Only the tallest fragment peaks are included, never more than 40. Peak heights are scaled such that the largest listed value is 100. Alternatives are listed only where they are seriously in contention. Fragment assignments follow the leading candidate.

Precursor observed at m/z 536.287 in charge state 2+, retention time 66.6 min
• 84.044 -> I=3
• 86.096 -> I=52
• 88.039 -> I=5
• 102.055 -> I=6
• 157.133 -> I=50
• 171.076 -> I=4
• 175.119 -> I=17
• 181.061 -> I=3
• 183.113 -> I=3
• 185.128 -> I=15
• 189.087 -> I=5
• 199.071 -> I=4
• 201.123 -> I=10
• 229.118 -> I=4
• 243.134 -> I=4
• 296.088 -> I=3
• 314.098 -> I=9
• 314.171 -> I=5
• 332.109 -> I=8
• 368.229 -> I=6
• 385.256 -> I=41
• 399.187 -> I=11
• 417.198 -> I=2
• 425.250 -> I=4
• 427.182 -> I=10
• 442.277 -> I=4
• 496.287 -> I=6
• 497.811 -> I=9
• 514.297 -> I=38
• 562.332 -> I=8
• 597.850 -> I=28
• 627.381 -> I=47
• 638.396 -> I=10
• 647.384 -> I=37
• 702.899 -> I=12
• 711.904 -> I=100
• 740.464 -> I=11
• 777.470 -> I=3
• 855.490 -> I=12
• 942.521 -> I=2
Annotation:
mz,ion
175.119,y1 +R
385.256,y3 +PL
514.297,y4 +E
243.134,b2 +IE
368.229,y3-NH3
496.287,y4-H2O
84.044,Imm-E-H2O
86.096,Imm-L/I
102.055,Imm-E
Proposed peptides:
1. IEVSEEPLR 0.95
Elemental formula: C46H78N12O17
Monoisotopic mass: 1070.5608 Da
Bond coverage: 4 of 8
Measured neutral mass: 1070.559 Da
Order not shown by the fragments: I1-E2, V3-E5, P7-L8

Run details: The biological material was derived from Arabidopsis thaliana. The peptides come from proteins digested with trypsin. MS instrument: Orbitrap Fusion | fragmentation: HCD.